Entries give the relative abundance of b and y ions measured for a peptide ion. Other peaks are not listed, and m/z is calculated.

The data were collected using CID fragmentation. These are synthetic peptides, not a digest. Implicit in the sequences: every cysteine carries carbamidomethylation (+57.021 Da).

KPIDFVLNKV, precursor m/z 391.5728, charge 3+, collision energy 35
- 118.09 | 1 y1
- 170.12 | 1 b3^2
- 226.15 | 1 b2
- 237.16 | 17 y4^2
- 246.18 | 1 y2
- 286.69 | 6 y5^2
- 301.17 | 2 b5^2
- 339.24 | 1 b3
- 350.71 | 49 b6^2
- 360.22 | 16 y3
- 360.23 | 16 y6^2
- 407.25 | 15 b7^2
- 417.74 | 1 y7^2
- 454.27 | 3 b4
- 464.27 | 1 b8^2
- 473.31 | 100 y4
- 474.28 | 23 y8^2
- 522.81 | 1 y9^2
- 528.32 | 13 b9^2
- 572.38 | 6 y5
- 601.33 | 36 b5
- 700.40 | 11 b6
- 719.45 | 1 y6
- 813.49 | 1 b7
- 927.53 | 1 b8

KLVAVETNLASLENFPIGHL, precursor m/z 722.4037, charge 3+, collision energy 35
- 220.14 | 1 y4^2
- 242.19 | 1 b2
- 256.18 | 1 b5^2
- 268.66 | 1 y5^2
- 269.16 | 2 y2
- 326.18 | 9 y3
- 341.25 | 2 b3
- 342.20 | 1 y6^2
- 371.23 | 1 b7^2
- 399.22 | 1 y7^2
- 412.29 | 3 b4
- 428.25 | 1 b8^2
- 439.27 | 4 y4
- 463.74 | 2 y8^2
- 484.79 | 7 b9^2
- 511.36 | 19 b5
- 520.28 | 14 y9^2
- 520.31 | 14 b10^2
- 536.32 | 86 y5
- 563.80 | 21 y10^2
- 563.83 | 21 b11^2
- 599.32 | 6 y11^2
- 620.37 | 12 b12^2
- 640.40 | 6 b6
- 655.86 | 2 y12^2
- 683.39 | 30 y6
- 684.89 | 31 b13^2
- 712.88 | 5 y13^2
- 741.45 | 1 b7
- 741.91 | 12 b14^2
- 763.40 | 1 y14^2
- 797.43 | 45 y7
- 815.45 | 100 b15^2
- 827.93 | 3 y15^2
- 855.49 | 10 b8
- 863.97 | 5 b16^2
- 877.46 | 1 y16^2
- 912.98 | 5 y17^2
- 920.51 | 19 b17^2
- 926.47 | 41 y8
- 949.03 | 7 b18^2
- 962.51 | 1 y18^2
- 968.58 | 8 b9
- 1017.55 | 8 b19^2
- 1019.05 | 7 y19^2
- 1039.56 | 20 y9
- 1039.61 | 20 b10
- 1126.59 | 21 y10
- 1126.65 | 21 b11
- 1197.63 | 3 y11
- 1239.73 | 3 b12
- 1310.71 | 1 y12
- 1368.77 | 1 b13
- 1424.75 | 1 y13
- 1482.82 | 1 b14
- 1629.88 | 1 b15

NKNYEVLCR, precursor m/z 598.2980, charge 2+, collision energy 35
- 175.12 | 1 y1
- 243.15 | 14 b2
- 274.15 | 1 y4^2
- 325.15 | 1 b5^2
- 335.15 | 9 y2
- 338.68 | 1 y5^2
- 357.19 | 11 b3
- 420.21 | 1 y6^2
- 431.23 | 1 b7^2
- 448.23 | 21 y3
- 477.23 | 1 y7^2
- 511.24 | 1 b8^2
- 520.25 | 8 b4
- 541.28 | 23 y8^2
- 547.30 | 28 y4
- 649.29 | 5 b5
- 676.34 | 32 y5
- 748.36 | 8 b6
- 839.41 | 59 y6
- 861.45 | 5 b7
- 953.45 | 100 y7
- 1021.48 | 3 b8
- 1081.55 | 1 y8

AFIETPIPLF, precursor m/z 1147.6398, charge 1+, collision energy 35
- 332.20 | 1 b3
- 376.22 | 20 y3
- 461.24 | 1 b4
- 489.31 | 1 y4
- 562.29 | 13 b5
- 586.36 | 47 y5
- 659.34 | 10 b6
- 687.41 | 10 y6
- 772.42 | 95 b7
- 816.45 | 5 y7
- 869.48 | 13 b8
- 929.53 | 4 y8
- 982.56 | 100 b9
- 1076.60 | 1 y9

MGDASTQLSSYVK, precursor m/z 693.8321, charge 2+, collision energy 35
- 246.18 | 7 y2
- 304.10 | 31 b3
- 375.13 | 25 b4
- 409.24 | 14 y3
- 412.73 | 1 y7^2
- 462.17 | 13 b5
- 463.25 | 3 y8^2
- 496.28 | 53 y4
- 506.77 | 2 y9^2
- 542.29 | 2 y10^2
- 563.21 | 13 b6
- 583.31 | 86 y5
- 599.80 | 3 y11^2
- 628.31 | 13 y12^2
- 696.39 | 1 y6
- 804.36 | 24 b8
- 824.45 | 52 y7
- 891.39 | 17 b9
- 925.50 | 88 y8
- 978.42 | 7 b10
- 1012.53 | 100 y9
- 1083.57 | 26 y10
- 1141.48 | 6 b11
- 1198.59 | 12 y11
- 1240.55 | 23 b12
- 1255.62 | 15 y12

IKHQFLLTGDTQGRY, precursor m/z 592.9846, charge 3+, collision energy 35
- 182.08 | 6 y1
- 190.13 | 1 b3^2
- 198.11 | 1 y3^2
- 242.19 | 10 b2
- 254.16 | 2 b4^2
- 262.13 | 2 y4^2
- 312.66 | 6 y5^2
- 327.69 | 3 b5^2
- 338.18 | 4 y2
- 370.17 | 17 y6^2
- 379.25 | 5 b3
- 384.23 | 20 b6^2
- 395.20 | 46 y3
- 398.68 | 3 y7^2
- 440.77 | 69 b7^2
- 449.21 | 26 y8^2
- 491.30 | 88 b8^2
- 505.75 | 21 y9^2
- 507.30 | 14 b4
- 519.81 | 21 b9^2
- 523.26 | 38 y4
- 562.29 | 6 y10^2
- 577.32 | 41 b10^2
- 624.31 | 47 y5
- 627.85 | 20 b11^2
- 635.82 | 6 y11^2
- 654.37 | 12 b5
- 691.88 | 28 b12^2
- 699.85 | 4 y12^2
- 720.39 | 4 b13^2
- 739.34 | 39 y6
- 767.46 | 34 b6
- 768.38 | 59 y13^2
- 796.36 | 100 y7
- 798.44 | 68 b14^2
- 832.43 | 5 y14^2
- 880.54 | 43 b7
- 897.41 | 83 y8
- 981.59 | 7 b8
- 1010.49 | 15 y9
- 1038.61 | 2 b9
- 1123.57 | 2 y10
- 1153.64 | 3 b10
- 1254.68 | 1 b11
- 1270.64 | 1 y11
- 1382.74 | 1 b12

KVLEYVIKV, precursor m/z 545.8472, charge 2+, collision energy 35
- 228.17 | 5 b2
- 246.18 | 22 y2
- 311.20 | 1 y5^2
- 317.18 | 1 b5^2
- 341.25 | 6 b3
- 359.27 | 9 y3
- 366.72 | 1 b6^2
- 432.27 | 1 y7^2
- 458.33 | 5 y4
- 470.30 | 10 b4
- 481.80 | 1 y8^2
- 487.31 | 74 b8^2
- 621.40 | 15 y5
- 633.36 | 8 b5
- 732.43 | 28 b6
- 750.44 | 10 y6
- 845.51 | 100 b7
- 863.52 | 48 y7
- 962.59 | 34 y8
- 973.61 | 12 b8

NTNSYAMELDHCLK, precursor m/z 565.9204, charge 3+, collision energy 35
- 210.62 | 1 y3^2
- 216.10 | 7 b2
- 260.20 | 1 y2
- 279.15 | 3 y4^2
- 330.14 | 1 b3
- 336.66 | 1 y5^2
- 393.20 | 3 y6^2
- 417.17 | 12 b4
- 420.23 | 2 y3
- 457.72 | 2 y7^2
- 523.24 | 5 y8^2
- 557.29 | 9 y4
- 558.76 | 12 y9^2
- 580.24 | 1 b5
- 640.29 | 12 y10^2
- 651.27 | 1 b6
- 672.31 | 2 y5
- 683.81 | 29 y11^2
- 718.78 | 3 b12^2
- 740.83 | 100 y12^2
- 775.32 | 3 b13^2
- 782.31 | 5 b7
- 785.40 | 2 y6
- 791.36 | 10 y13^2
- 911.36 | 1 b8
- 914.44 | 2 y7
- 1024.44 | 1 b9
- 1045.48 | 1 y8
- 1116.52 | 1 y9
- 1276.53 | 1 b11

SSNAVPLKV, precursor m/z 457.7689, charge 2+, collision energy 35
- 175.07 | 13 b2
- 246.18 | 100 y2
- 278.20 | 1 y5^2
- 289.11 | 12 b3
- 359.27 | 11 y3
- 360.15 | 81 b4
- 370.74 | 21 y7^2
- 399.23 | 10 b8^2
- 414.25 | 27 y8^2
- 459.22 | 1 b5
- 555.39 | 71 y5
- 556.27 | 23 b6
- 626.42 | 30 y6
- 669.36 | 29 b7
- 740.47 | 46 y7
- 797.45 | 24 b8
- 827.50 | 1 y8